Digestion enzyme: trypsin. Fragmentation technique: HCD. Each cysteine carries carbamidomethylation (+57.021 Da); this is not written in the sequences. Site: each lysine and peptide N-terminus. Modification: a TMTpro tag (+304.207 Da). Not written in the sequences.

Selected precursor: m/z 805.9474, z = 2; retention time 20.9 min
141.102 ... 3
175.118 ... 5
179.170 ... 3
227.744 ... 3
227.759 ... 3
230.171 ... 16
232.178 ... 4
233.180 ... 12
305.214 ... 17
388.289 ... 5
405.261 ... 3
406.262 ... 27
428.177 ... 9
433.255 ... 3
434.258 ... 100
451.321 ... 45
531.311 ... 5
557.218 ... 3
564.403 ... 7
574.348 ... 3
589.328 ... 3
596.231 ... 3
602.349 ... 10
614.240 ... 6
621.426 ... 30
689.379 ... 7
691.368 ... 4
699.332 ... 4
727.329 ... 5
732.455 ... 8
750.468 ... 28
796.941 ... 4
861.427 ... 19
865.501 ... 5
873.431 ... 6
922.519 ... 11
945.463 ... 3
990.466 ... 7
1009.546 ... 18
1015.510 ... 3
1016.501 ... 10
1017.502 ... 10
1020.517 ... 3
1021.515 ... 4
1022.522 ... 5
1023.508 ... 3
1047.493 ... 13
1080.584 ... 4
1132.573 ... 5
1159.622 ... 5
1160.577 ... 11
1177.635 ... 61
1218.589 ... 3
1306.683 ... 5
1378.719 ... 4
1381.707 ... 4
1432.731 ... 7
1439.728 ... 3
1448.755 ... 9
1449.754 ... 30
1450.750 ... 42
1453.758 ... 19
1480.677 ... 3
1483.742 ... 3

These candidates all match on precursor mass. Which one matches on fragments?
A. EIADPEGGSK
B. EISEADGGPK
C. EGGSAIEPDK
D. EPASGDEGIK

EPASGDEGIK (D). Matched b and y ions stand at 5 for A, 5 for B, 5 for C and 19 for D.

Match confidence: secure
Labelled peaks:
| m/z | ion |
|---|---|
| 305.214 | intact tag |
| 406.262 | a1 |
| 428.177 | internal PASGD |
| 433.255 | y5²⁺ |
| 434.258 | b1 |
| 451.321 | y1 |
| 531.311 | b2 |
| 557.218 | internal PASGDE |
| 564.403 | y2 |
| 574.348 | a3 |
| 589.328 | y9²⁺ |
| 602.349 | b3 |
| 621.426 | y3 |
| 689.379 | b4 |
| 732.455 | y4-H2O |
| 750.468 | y4 |
| 796.941 | precursor-H2O²⁺ |
| 861.427 | b6 |
| 865.501 | y5 |
| 922.519 | y6 |
| 990.466 | b7 |
| 1009.546 | y7 |
| 1047.493 | b8 |
| 1080.584 | y8 |
| 1159.622 | y9-H2O |
| 1160.577 | b9 |
| 1177.635 | y9 |